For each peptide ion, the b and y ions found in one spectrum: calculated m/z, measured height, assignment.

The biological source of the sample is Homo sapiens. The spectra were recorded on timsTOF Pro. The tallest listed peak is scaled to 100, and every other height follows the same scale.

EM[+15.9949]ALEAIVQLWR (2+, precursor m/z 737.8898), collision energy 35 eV
Peak: 1300.661, Intensity: 24 <b11+>
Peak: 1198.694, Intensity: 29 <y10+>
Peak: 1127.657, Intensity: 23 <y9+>
Peak: 1114.581, Intensity: 36 <b10+>
Peak: 1014.573, Intensity: 64 <y8+>
Peak: 885.531, Intensity: 100 <y7+>
Peak: 873.439, Intensity: 18 <b8+>
Peak: 814.493, Intensity: 97 <y6+>
Peak: 774.370, Intensity: 44 <b7+>
Peak: 701.409, Intensity: 68 <y5+>
Peak: 661.286, Intensity: 31 <b6+>
Peak: 602.341, Intensity: 59 <y4+>
Peak: 590.249, Intensity: 51 <b5+>
Peak: 474.282, Intensity: 6 <y3+>
Peak: 461.206, Intensity: 42 <b4+>
Peak: 361.198, Intensity: 39 <y2+>
Peak: 348.122, Intensity: 65 <b3+>
Peak: 277.085, Intensity: 49 <b2+>

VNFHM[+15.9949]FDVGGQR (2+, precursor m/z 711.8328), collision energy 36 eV
Peak: 1323.590, Intensity: 27 <y11+>
Peak: 1248.547, Intensity: 5 <b11+>
Peak: 1209.547, Intensity: 12 <y10+>
Peak: 1063.467, Intensity: 15 <b9+>
Peak: 1062.479, Intensity: 21 <y9+>
Peak: 1006.445, Intensity: 12 <b8+>
Peak: 925.420, Intensity: 83 <y8+>
Peak: 907.377, Intensity: 22 <b7+>
Peak: 792.350, Intensity: 23 <b6+>
Peak: 778.384, Intensity: 100 <y7+>
Peak: 645.281, Intensity: 75 <b5+>
Peak: 631.316, Intensity: 52 <y6+>
Peak: 516.289, Intensity: 64 <y5+>
Peak: 498.246, Intensity: 69 <b4+>
Peak: 417.220, Intensity: 52 <y4+>
Peak: 361.187, Intensity: 49 <b3+>
Peak: 360.199, Intensity: 16 <y3+>
Peak: 303.178, Intensity: 33 <y2+>
Peak: 214.119, Intensity: 39 <b2+>

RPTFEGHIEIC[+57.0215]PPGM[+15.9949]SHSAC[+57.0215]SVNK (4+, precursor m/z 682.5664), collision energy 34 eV
Peak: 1387.609, Intensity: 24 <y13+>
Peak: 1340.642, Intensity: 12 <b11+>
Peak: 1193.504, Intensity: 9 <y11+>
Peak: 1180.611, Intensity: 23 <b10+>
Peak: 1067.527, Intensity: 35 <b9+>
Peak: 989.447, Intensity: 21 <y9+>
Peak: 951.929, Intensity: 13 <y17++>
Peak: 938.484, Intensity: 40 <b8+>
Peak: 913.422, Intensity: 5 <b16++>
Peak: 895.387, Intensity: 31 <y16++>
Peak: 830.866, Intensity: 22 <y15++>
Peak: 825.400, Intensity: 61 <b7+>
Peak: 796.388, Intensity: 40 <b14++>
Peak: 774.324, Intensity: 29 <y14++>
Peak: 765.356, Intensity: 6 <y7+>
Peak: 719.351, Intensity: 30 <b12++>
Peak: 694.308, Intensity: 39 <y13++>
Peak: 688.341, Intensity: 28 <b6+>
Peak: 678.324, Intensity: 5 <y6+>
Peak: 670.824, Intensity: 50 <b11++>
Peak: 645.782, Intensity: 10 <y12++>
Peak: 631.320, Intensity: 21 <b5+>
Peak: 607.287, Intensity: 30 <y5+>
Peak: 590.809, Intensity: 97 <b10++>
Peak: 534.267, Intensity: 100 <b9++>
Peak: 502.277, Intensity: 16 <b4+>
Peak: 495.227, Intensity: 32 <y9++>
Peak: 469.746, Intensity: 27 <b8++>
Peak: 451.711, Intensity: 80 <y8++>
Peak: 447.256, Intensity: 23 <y4+>
Peak: 413.204, Intensity: 60 <b7++>
Peak: 261.156, Intensity: 26 <y2+>
Peak: 254.161, Intensity: 23 <b2+>

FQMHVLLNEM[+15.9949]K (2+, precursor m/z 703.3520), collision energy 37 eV
Peak: 1259.591, Intensity: 46 <b10+>
Peak: 1130.570, Intensity: 16 <y9+>
Peak: 1112.556, Intensity: 49 <b9+>
Peak: 999.529, Intensity: 47 <y8+>
Peak: 983.513, Intensity: 55 <b8+>
Peak: 869.470, Intensity: 28 <b7+>
Peak: 862.470, Intensity: 36 <y7+>
Peak: 763.402, Intensity: 79 <y6+>
Peak: 756.386, Intensity: 36 <b6+>
Peak: 650.318, Intensity: 31 <y5+>
Peak: 643.302, Intensity: 97 <b5+>
Peak: 544.234, Intensity: 40 <b4+>
Peak: 537.234, Intensity: 70 <y4+>
Peak: 423.191, Intensity: 29 <y3+>
Peak: 407.175, Intensity: 42 <b3+>
Peak: 294.148, Intensity: 100 <y2+>
Peak: 276.134, Intensity: 69 <b2+>

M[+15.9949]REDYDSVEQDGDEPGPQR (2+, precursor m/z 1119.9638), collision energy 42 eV
Peak: 1384.532, Intensity: 72 <b11+>
Peak: 913.336, Intensity: 44 <b7+>
Peak: 855.396, Intensity: 21 <y8+>
Peak: 826.304, Intensity: 98 <b6+>
Peak: 683.347, Intensity: 100 <y6+>
Peak: 548.213, Intensity: 70 <b4+>

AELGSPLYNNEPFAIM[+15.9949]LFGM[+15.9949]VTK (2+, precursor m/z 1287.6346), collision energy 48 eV
Peak: 1629.802, Intensity: 10 <y14+>
Peak: 1289.663, Intensity: 57 <y11+>
Peak: 1188.553, Intensity: 26 <b11+>
Peak: 1059.510, Intensity: 23 <b10+>
Peak: 958.474, Intensity: 48 <y8+>
Peak: 831.425, Intensity: 43 <b8+>
Peak: 668.361, Intensity: 71 <b7+>
Peak: 494.264, Intensity: 42 <y4+>
Peak: 458.225, Intensity: 50 <b5+>
Peak: 201.087, Intensity: 100 <b2+>

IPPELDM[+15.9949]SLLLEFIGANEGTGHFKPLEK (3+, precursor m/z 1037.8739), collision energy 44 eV
Peak: 1451.239, Intensity: 50 <y26++>
Peak: 1418.733, Intensity: 49 <b26++>
Peak: 1356.691, Intensity: 23 <y12+>
Peak: 1338.191, Intensity: 14 <y24++>
Peak: 1313.665, Intensity: 27 <b24++>
Peak: 1281.649, Intensity: 55 <y23++>
Peak: 1224.136, Intensity: 58 <y22++>
Peak: 1150.618, Intensity: 10 <y21++>
Peak: 1125.586, Intensity: 26 <b10+>
Peak: 1113.605, Intensity: 11 <y10+>
Peak: 1056.584, Intensity: 12 <y9+>
Peak: 1012.502, Intensity: 44 <b9+>
Peak: 994.018, Intensity: 64 <y18++>
Peak: 937.476, Intensity: 10 <y17++>
Peak: 899.418, Intensity: 51 <b8+>
Peak: 761.456, Intensity: 54 <y6+>
Peak: 742.878, Intensity: 57 <y14++>
Peak: 714.367, Intensity: 100 <y13++>
Peak: 665.350, Intensity: 70 <b6+>
Peak: 614.387, Intensity: 71 <y5+>
Peak: 557.306, Intensity: 88 <y10++>
Peak: 550.324, Intensity: 82 <b5+>
Peak: 486.292, Intensity: 76 <y4+>
Peak: 437.239, Intensity: 59 <b4+>
Peak: 308.197, Intensity: 56 <b3+>
Peak: 276.155, Intensity: 47 <y2+>

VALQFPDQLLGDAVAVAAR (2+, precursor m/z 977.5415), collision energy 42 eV
Peak: 1542.828, Intensity: 3 <y15+>
Peak: 1538.821, Intensity: 6 <b15+>
Peak: 1395.759, Intensity: 10 <y14+>
Peak: 1368.716, Intensity: 8 <b13+>
Peak: 1298.706, Intensity: 24 <y13+>
Peak: 1183.679, Intensity: 17 <y12+>
Peak: 1182.652, Intensity: 19 <b11+>
Peak: 1125.630, Intensity: 20 <b10+>
Peak: 1055.621, Intensity: 7 <y11+>
Peak: 1012.546, Intensity: 20 <b9+>
Peak: 942.537, Intensity: 17 <y10+>
Peak: 899.462, Intensity: 10 <b8+>
Peak: 829.453, Intensity: 27 <y9+>
Peak: 772.431, Intensity: 39 <y8+>
Peak: 771.404, Intensity: 22 <b7+>
Peak: 657.404, Intensity: 28 <y7+>
Peak: 656.377, Intensity: 8 <b6+>
Peak: 586.367, Intensity: 20 <y6+>
Peak: 559.324, Intensity: 100 <b5+>
Peak: 487.299, Intensity: 21 <y5+>
Peak: 416.262, Intensity: 34 <y4+>
Peak: 412.255, Intensity: 47 <b4+>
Peak: 317.193, Intensity: 28 <y3+>
Peak: 284.197, Intensity: 17 <b3+>
Peak: 246.156, Intensity: 21 <y2+>

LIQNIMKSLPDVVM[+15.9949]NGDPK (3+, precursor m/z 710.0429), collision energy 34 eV
Peak: 1352.761, Intensity: 16 <b12+>
Peak: 1008.019, Intensity: 45 <y18++>
Peak: 991.508, Intensity: 21 <b18++>
Peak: 951.477, Intensity: 100 <y17++>
Peak: 942.982, Intensity: 22 <b17++>
Peak: 887.447, Intensity: 11 <y16++>
Peak: 773.884, Intensity: 22 <y14++>
Peak: 708.364, Intensity: 19 <y13++>
Peak: 644.316, Intensity: 38 <y12++>
Peak: 530.257, Intensity: 20 <y5+>
Peak: 227.175, Intensity: 42 <b2+>

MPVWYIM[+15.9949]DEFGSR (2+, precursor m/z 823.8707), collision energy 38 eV
Peak: 1515.694, Intensity: 12 <y12+>
Peak: 1418.641, Intensity: 30 <y11+>
Peak: 1319.573, Intensity: 38 <y10+>
Peak: 1133.493, Intensity: 47 <y9+>
Peak: 1052.458, Intensity: 30 <b8+>
Peak: 970.430, Intensity: 88 <y8+>
Peak: 857.346, Intensity: 76 <y7+>
Peak: 790.396, Intensity: 81 <b6+>
Peak: 710.310, Intensity: 58 <y6+>
Peak: 677.312, Intensity: 68 <b5+>
Peak: 595.283, Intensity: 100 <y5+>
Peak: 514.248, Intensity: 53 <b4+>
Peak: 466.241, Intensity: 64 <y4+>
Peak: 328.169, Intensity: 83 <b3+>
Peak: 319.172, Intensity: 80 <y3+>

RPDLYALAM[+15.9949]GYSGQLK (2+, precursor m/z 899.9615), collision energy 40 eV
Peak: 1539.726, Intensity: 45 <b14+>
Peak: 1411.667, Intensity: 16 <b13+>
Peak: 1317.651, Intensity: 42 <y12+>
Peak: 1267.614, Intensity: 11 <b11+>
Peak: 1104.551, Intensity: 57 <b10+>
Peak: 1047.529, Intensity: 33 <b9+>
Peak: 900.494, Intensity: 41 <b8+>
Peak: 899.429, Intensity: 68 <y8+>
Peak: 829.457, Intensity: 72 <b7+>
Peak: 716.373, Intensity: 48 <b6+>
Peak: 645.336, Intensity: 24 <b5+>
Peak: 532.309, Intensity: 100 <y5+>
Peak: 445.277, Intensity: 83 <y4+>
Peak: 369.188, Intensity: 45 <b3+>